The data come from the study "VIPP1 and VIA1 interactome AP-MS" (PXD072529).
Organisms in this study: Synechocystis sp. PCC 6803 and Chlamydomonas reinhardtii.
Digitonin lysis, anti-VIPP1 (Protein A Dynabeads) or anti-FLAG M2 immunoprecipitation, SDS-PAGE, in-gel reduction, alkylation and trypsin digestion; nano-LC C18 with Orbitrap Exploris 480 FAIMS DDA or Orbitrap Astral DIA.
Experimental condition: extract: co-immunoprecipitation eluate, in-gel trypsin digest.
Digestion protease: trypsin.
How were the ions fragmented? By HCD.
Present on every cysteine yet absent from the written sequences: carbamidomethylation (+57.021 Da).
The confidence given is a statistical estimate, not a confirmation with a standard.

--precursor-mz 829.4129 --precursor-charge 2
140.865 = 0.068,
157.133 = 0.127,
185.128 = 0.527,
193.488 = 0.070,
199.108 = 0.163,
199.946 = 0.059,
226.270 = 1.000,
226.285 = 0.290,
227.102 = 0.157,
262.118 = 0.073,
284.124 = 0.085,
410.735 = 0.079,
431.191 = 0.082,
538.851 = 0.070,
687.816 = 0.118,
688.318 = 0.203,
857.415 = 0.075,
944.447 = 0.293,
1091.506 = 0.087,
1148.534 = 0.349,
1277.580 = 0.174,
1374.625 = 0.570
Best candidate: IAVPEGFSYELYNR (0.99)
Chemical formula: C77H112N18O23
Calculated monoisotopic mass: 1656.8148 Da
Precursor error: -2.1 ppm
Explained intensity: 60%
Bond coverage: 7 of 13
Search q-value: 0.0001
From protein: UDP-arabinopyranose mutase (EZY11, A2PZC2)
Location: 46-59
Taxon: Chlamydomonas reinhardtii
Precursor neutral mass: 1656.811 Da
Order not fixed by the main ion series: I1-A2, Y9-R14
Fragment ions: {"a2": 157.133, "b2": 185.128, "PE-CO internal": 199.108, "PE internal": 227.102, "PEG internal": 284.124, "PEGF internal": 431.191, "y11(2+)": 687.816, "y6": 857.415, "y7": 944.447, "y8": 1091.506, "y9": 1148.534, "y10": 1277.580, "y11": 1374.625}